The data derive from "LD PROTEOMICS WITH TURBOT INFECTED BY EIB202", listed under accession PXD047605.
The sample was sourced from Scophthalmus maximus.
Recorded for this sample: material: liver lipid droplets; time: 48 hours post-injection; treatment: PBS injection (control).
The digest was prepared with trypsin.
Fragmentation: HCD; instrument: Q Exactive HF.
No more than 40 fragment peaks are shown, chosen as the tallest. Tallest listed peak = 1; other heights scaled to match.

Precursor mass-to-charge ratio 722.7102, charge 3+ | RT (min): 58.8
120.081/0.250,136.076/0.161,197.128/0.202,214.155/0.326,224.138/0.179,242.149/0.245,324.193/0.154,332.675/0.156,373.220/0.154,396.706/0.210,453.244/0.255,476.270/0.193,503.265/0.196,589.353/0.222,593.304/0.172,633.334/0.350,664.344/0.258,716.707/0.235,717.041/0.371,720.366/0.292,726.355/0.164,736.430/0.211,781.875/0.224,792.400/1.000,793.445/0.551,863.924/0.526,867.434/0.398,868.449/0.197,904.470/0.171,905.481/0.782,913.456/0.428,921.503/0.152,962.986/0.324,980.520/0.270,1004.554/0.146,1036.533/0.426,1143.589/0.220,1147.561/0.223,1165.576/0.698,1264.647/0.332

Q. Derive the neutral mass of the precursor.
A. Evaluating 3 × (m/z − 1.00728) gives 2165.109 Da.

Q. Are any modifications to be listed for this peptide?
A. No.

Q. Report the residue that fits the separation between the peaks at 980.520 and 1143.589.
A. The gap comes to 163.069. The residue that fits is tyrosine (Y), residue mass 163.063.

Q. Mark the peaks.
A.
373.220  y3 +PTR
633.334  y5 +PY
720.366  y6 +S
867.434  y7 +F
980.520  y8 +L
1143.589  y9 +Y
726.355  y12(2+) +GNH
863.924  y14(2+) +FQ
913.456  y15(2+) +V
962.986  y16(2+) +V
242.149  b2 +QL
781.875  y13-NH3(2+)
224.138  b2-H2O
324.193  b3-NH3
503.265  b9-H2O(2+)
214.155  a2
716.707  parent-H2O(3+)
120.081  imm(F)
136.076  imm(Y)
717.041  parent-H2O(3+) M+1

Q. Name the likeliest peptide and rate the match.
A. QLVVFQGNHYLFSPYPTR (99%)

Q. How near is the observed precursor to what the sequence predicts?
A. Since the calculated m/z is 722.7092, the error works out to +1.4 ppm.

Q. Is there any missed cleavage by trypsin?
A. No, none.

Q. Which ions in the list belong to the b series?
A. b2.

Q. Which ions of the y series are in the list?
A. y3, y5, y6, y7, y8, y9, y12, y14, y15 and y16.